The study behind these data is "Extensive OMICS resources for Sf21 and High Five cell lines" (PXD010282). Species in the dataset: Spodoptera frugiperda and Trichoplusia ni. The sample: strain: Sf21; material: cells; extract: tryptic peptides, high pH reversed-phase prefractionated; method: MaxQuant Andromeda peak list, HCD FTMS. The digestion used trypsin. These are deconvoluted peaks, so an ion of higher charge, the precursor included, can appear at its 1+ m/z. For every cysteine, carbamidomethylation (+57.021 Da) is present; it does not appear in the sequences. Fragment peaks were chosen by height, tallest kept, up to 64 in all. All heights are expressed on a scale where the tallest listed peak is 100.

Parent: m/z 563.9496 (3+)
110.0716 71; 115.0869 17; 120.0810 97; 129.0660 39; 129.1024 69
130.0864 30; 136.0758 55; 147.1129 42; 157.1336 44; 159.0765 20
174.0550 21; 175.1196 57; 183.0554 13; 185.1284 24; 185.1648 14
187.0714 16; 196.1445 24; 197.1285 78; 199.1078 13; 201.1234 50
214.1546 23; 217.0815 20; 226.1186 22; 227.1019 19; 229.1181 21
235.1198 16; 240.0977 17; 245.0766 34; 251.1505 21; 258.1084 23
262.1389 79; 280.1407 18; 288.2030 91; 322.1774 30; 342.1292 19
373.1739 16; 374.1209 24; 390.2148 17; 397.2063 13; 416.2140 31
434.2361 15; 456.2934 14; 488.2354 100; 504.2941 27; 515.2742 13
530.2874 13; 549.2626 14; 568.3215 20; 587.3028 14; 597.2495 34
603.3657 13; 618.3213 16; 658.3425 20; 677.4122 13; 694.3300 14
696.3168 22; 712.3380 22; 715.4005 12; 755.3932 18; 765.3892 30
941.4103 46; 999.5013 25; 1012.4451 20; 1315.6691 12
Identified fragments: 488.2354 -> y4, 120.0810 -> F immonium, 262.1389 -> y2, 129.1024 -> y1-H2O, 147.1129 -> y1, 597.2495 -> b5-H2O, 130.0864 -> y1-NH3, 374.1209 -> DEE internal, 214.1546 -> a2, 696.3168 -> b6-H2O, 342.1292 -> PED internal, 390.2148 -> FNK internal, 373.1739 -> y3-H2O, 587.3028 -> y5, 715.4005 -> y6
Likeliest peptide: QIDEEVFNKVPEDK (90%)
Backbone bonds with an ion: 5 of 13; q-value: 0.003; Precursor neutral mass: 1688.827 Da; Order not shown by the fragments: Q1-N8, P11-E12